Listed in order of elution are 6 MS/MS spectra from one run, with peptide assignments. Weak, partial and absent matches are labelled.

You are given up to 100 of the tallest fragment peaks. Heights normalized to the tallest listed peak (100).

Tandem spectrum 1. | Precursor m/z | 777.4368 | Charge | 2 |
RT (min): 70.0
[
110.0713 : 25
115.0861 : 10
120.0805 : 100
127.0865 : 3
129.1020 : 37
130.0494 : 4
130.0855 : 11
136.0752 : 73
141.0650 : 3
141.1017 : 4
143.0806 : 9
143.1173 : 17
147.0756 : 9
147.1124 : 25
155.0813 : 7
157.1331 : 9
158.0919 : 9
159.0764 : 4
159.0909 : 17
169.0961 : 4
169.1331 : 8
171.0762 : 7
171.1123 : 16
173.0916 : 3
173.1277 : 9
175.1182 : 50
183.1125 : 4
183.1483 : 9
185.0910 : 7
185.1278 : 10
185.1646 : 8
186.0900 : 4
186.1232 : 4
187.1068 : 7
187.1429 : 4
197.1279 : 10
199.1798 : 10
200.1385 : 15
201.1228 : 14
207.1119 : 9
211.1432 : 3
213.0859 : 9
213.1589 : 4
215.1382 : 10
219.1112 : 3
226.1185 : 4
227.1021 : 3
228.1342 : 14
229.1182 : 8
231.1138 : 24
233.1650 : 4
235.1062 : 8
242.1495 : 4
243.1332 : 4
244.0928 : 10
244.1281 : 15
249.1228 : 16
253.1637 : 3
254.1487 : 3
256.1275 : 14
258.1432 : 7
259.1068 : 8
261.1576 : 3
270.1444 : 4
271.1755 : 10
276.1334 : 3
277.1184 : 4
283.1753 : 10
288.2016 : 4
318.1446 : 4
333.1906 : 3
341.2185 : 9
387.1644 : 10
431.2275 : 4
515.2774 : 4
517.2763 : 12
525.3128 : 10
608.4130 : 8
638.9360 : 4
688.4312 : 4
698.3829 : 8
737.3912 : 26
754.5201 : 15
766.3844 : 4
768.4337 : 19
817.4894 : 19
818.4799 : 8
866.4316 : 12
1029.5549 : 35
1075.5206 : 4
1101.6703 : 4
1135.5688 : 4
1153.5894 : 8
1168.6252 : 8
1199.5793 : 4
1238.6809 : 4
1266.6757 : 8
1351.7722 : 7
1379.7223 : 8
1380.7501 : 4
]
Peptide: [+27.9949]-INIRPDEISSIIR, favoured
Labelled peaks:
ion	m/z
y(1)+	175.1182
y(2)+	288.2016
y(6)+	688.4312
y(9)+	1029.5549
y(9)++	515.2774
b(2)+	256.1275
b(4)+	525.3128
b(6)+	737.3912
b(7)+	866.4316
b(10)+	1153.5894
b(11)+	1266.6757
y(1)-NH3+	158.0919
y(2)-NH3+	271.1755
y(10)-NH3+	1168.6252
y(12)-NH3++	698.3829
b(10)-H2O+	1135.5688
a(2)+	228.1342
a(3)+	341.2185
precursor-H2O++	768.4337

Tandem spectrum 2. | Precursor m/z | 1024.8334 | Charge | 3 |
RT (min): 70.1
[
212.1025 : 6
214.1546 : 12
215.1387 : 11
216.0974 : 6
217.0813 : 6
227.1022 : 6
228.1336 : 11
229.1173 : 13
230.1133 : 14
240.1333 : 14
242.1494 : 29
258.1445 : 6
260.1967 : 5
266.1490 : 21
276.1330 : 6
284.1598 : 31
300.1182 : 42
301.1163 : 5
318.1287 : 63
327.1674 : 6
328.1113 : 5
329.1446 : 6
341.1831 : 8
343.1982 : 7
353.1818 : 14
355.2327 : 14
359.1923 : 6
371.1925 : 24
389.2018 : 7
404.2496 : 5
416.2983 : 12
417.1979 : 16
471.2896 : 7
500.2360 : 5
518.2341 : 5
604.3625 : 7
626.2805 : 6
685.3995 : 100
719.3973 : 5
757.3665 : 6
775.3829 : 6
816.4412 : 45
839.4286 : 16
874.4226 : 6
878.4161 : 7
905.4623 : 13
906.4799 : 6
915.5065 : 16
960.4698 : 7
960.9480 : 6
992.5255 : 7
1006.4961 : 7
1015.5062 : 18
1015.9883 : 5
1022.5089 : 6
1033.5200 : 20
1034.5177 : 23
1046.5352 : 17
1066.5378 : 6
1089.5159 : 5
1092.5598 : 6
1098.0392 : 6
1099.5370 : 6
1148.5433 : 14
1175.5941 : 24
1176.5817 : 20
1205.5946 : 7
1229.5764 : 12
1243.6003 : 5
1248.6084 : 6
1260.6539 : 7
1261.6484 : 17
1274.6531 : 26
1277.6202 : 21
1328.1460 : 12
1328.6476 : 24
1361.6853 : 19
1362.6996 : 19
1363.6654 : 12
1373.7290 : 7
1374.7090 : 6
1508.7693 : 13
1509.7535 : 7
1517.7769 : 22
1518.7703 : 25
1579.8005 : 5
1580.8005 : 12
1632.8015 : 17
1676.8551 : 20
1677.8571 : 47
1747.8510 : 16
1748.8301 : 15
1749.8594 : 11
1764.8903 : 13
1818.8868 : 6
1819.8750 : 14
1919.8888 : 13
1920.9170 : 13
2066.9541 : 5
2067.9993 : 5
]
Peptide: TTDVTGSITQFTADDGSVVEMVMPGDRIK as its M+2 isotope, secure
Labelled peaks:
ion	m/z
y(2)+	260.1967
y(3)+	416.2983
y(6)+	685.3995
y(6)++	343.1982
y(7)+	816.4412
y(8)+	915.5065
y(9)+	1046.5352
y(10)+	1175.5941
y(11)+	1274.6531
y(12)+	1373.7290
y(14)+	1517.7769
y(15)+	1632.8015
y(16)+	1747.8510
y(16)++	874.4226
y(17)+	1818.8868
y(18)+	1919.8888
y(18)++	960.4698
y(19)+	2066.9541
y(20)++	1098.0392
y(21)++	1148.5433
y(23)++	1248.6084
b(3)+	318.1287
b(4)+	417.1979
b(8)+	775.3829
y(20)-NH3++	1089.5159
b(3)-H2O+	300.1182
b(5)-H2O+	500.2360
b(8)-H2O+	757.3665
a(4)+	389.2018
internal VTG-H2O	240.1333
internal VTG	258.1445
internal TGSI	359.1923
y(14)+ iso1	1518.7703
y(17)+ iso1	1819.8750

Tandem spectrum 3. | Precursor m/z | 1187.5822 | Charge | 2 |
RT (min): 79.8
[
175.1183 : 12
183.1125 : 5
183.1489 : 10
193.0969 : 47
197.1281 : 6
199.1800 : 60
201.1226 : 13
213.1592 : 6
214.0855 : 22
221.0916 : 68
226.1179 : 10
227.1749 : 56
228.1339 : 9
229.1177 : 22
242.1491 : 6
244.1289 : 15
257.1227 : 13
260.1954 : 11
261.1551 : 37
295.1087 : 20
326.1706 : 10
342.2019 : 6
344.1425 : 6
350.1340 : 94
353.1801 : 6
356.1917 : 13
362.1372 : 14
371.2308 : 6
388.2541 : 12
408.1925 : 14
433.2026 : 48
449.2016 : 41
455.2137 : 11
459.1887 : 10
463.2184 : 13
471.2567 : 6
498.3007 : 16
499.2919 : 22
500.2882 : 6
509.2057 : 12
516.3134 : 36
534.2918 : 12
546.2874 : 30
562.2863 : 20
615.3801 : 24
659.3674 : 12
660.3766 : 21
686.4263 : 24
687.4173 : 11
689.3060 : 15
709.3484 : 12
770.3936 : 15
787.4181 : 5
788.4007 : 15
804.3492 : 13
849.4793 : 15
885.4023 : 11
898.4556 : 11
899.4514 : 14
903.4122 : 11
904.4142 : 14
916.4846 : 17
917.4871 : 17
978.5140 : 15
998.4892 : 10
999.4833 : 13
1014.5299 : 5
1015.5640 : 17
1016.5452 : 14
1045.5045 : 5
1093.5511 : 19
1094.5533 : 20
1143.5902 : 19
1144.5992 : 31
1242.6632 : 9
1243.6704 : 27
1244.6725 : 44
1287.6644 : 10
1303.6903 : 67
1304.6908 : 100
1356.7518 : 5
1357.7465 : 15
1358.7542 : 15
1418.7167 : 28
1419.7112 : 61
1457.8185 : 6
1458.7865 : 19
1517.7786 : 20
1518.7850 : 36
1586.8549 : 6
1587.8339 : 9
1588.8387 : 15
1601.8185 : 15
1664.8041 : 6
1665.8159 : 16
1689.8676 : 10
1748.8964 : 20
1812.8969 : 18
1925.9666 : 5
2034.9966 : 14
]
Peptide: GYEVLFM[+15.9949]VDPIDEYAVQQLK as its M+1 isotope, probable
Labelled peaks:
ion	m/z
y(2)+	260.1954
y(3)+	388.2541
y(4)+	516.3134
y(5)+	615.3801
y(6)+	686.4263
y(7)+	849.4793
y(8)+	978.5140
y(9)+	1093.5511
y(11)+	1303.6903
y(12)+	1418.7167
y(13)+	1517.7786
y(14)+	1664.8041
b(2)+	221.0916
b(3)+	350.1340
b(4)+	449.2016
b(5)+	562.2863
b(6)+	709.3484
y(3)-NH3+	371.2308
y(4)-H2O+	498.3007
y(4)-NH3+	499.2919
a(2)+	193.0969
a(5)+	534.2918
internal DPI	326.1706
internal EVL	342.2019
internal VQQ	356.1917
internal M[+15.9949]VD	362.1372
internal LFM[+15.9949]	408.1925
internal PIDE	455.2137
internal M[+15.9949]VDP	459.1887
internal EYAV	463.2184
internal FM[+15.9949]VD	509.2057
y(9)+ iso1	1094.5533
y(11)+ iso1	1304.6908
y(12)+ iso1	1419.7112
y(13)+ iso1	1518.7850
y(14)+ iso1	1665.8159

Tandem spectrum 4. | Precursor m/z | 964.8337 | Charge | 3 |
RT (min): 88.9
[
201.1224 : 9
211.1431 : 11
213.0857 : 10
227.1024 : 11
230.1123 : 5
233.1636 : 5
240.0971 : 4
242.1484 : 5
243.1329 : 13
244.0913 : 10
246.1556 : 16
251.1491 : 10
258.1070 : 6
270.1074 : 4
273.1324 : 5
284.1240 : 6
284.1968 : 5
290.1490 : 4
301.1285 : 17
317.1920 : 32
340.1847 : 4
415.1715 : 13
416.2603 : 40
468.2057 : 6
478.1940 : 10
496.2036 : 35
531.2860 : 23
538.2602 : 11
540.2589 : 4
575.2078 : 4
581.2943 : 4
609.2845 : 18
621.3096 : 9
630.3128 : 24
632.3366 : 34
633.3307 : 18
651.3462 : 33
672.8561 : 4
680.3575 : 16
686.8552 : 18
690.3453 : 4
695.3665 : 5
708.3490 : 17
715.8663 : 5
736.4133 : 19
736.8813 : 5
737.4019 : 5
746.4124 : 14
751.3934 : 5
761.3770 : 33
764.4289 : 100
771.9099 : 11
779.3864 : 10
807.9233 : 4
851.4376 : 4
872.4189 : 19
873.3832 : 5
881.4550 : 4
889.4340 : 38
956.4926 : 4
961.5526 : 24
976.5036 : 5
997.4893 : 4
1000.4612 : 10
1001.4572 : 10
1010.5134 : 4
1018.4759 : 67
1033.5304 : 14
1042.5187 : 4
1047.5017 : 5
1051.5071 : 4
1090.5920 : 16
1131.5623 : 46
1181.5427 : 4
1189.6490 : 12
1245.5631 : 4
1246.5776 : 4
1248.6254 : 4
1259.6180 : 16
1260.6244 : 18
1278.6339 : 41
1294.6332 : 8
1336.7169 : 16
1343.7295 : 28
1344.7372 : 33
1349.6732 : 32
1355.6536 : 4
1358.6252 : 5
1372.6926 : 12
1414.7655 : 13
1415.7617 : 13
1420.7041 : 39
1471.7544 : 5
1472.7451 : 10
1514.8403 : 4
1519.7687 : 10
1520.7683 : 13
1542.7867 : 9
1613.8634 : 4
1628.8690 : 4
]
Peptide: LHGETLLPDGPELVAAFLEQETDVAAR as its M+1 isotope, secure
Labelled peaks:
ion	m/z
y(2)+	246.1556
y(3)+	317.1920
y(4)+	416.2603
y(5)+	531.2860
y(6)+	632.3366
y(7)+	761.3770
y(8)+	889.4340
y(9)+	1018.4759
y(10)+	1131.5623
y(11)+	1278.6339
y(12)+	1349.6732
y(13)+	1420.7041
y(14)+	1519.7687
y(16)++	881.4550
b(2)+	251.1491
b(5)+	538.2602
b(6)+	651.3462
b(7)+	764.4289
b(9)+	976.5036
b(10)+	1033.5304
b(12)+	1259.6180
b(12)++	630.3128
b(13)+	1372.6926
b(13)++	686.8552
b(15)++	771.9099
b(16)+	1613.8634
y(8)-NH3+	872.4189
y(9)-H2O+	1000.4612
y(9)-NH3+	1001.4572
y(11)-H2O+	1260.6244
y(14)-H2O++	751.3934
y(15)-H2O++	807.9233
b(6)-H2O+	633.3307
b(7)-H2O+	746.4124
b(12)-H2O++	621.3096
internal LP	211.1431
internal PD	213.0857
internal PE	227.1024
internal EQ-CO	230.1123
internal EQ-H2O	240.0971
internal VAA	242.1484
internal EL	243.1329
internal EQ	258.1070
internal PDG	270.1074
internal GPE	284.1240
internal LVA	284.1968
internal AAF	290.1490
internal PEL	340.1847
internal PDGPE	496.2036
internal PDGPEL	609.2845
y(14)+ iso1	1520.7683

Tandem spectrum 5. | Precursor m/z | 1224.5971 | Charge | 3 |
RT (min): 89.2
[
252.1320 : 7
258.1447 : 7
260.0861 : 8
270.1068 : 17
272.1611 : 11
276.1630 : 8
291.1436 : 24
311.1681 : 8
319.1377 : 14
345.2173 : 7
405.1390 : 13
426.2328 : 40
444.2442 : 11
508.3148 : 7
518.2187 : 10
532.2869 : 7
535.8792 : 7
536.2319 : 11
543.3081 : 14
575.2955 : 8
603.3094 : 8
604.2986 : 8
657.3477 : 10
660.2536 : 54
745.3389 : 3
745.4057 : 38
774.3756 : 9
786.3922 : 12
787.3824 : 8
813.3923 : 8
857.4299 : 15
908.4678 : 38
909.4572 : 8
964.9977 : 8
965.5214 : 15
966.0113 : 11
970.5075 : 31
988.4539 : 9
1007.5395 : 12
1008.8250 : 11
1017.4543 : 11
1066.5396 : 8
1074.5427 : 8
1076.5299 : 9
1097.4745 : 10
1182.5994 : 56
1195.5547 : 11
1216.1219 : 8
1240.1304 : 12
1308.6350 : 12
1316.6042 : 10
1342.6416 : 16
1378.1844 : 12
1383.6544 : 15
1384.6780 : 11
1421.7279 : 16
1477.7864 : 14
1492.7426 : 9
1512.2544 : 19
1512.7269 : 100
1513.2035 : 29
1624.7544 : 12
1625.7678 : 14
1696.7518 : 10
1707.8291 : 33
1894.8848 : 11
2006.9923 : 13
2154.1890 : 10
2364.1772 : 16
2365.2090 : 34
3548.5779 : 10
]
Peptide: LLDGSYPGDAGFDPLFLADSQALLED[+57.0215]YRDAEIK, outside chance or LLDGSYPGDAGFDPLFLADSQALLE[+57.0215]DYRDAEIK, outside chance
Labelled peaks (top candidate):
ion	m/z
y(5)+	575.2955
y(9)+	1195.5547
y(10)+	1308.6350
y(11)+	1421.7279
y(12)+	1492.7426
y(14)+	1707.8291
y(17)+	2006.9923
y(20)++	1182.5994
y(21)++	1240.1304
y(27)++	1512.2544
b(23)+	2364.1772

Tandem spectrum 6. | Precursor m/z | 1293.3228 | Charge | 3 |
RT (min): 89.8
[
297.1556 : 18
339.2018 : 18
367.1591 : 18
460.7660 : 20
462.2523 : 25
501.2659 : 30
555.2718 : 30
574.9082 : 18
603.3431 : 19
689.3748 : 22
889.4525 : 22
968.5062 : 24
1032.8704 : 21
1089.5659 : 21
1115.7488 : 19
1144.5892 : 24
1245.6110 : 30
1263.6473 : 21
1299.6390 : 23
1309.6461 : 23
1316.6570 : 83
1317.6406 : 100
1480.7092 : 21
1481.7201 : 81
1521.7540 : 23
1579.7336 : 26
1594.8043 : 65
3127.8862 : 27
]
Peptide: KTEGNDWLTSIAPGTAVEVSQVLGNGYSIAENIDSLK as its M+1 isotope, uncertain
Labelled peaks:
ion	m/z
y(4)+	462.2523
y(6)+	689.3748
y(8)+	889.4525
y(10)+	1089.5659
y(12)+	1309.6461
y(14)+	1480.7092
b(11)+	1245.6110
y(22)-H2O++	1144.5892
b(30)-NH3++	1521.7540
internal IAPG	339.2018
internal PGTAVE	555.2718
y(14)+ iso1	1481.7201

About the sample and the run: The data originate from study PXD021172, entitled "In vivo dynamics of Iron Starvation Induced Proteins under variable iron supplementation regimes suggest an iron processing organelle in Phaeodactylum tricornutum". Species: Phaeodactylum tricornutum. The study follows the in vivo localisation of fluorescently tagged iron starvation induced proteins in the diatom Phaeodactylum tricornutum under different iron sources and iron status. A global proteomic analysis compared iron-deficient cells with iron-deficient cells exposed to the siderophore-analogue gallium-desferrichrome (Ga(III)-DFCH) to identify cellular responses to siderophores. The sample: material: cells. Enzyme: trypsin. Acquisition instrument: Q Exactive Plus.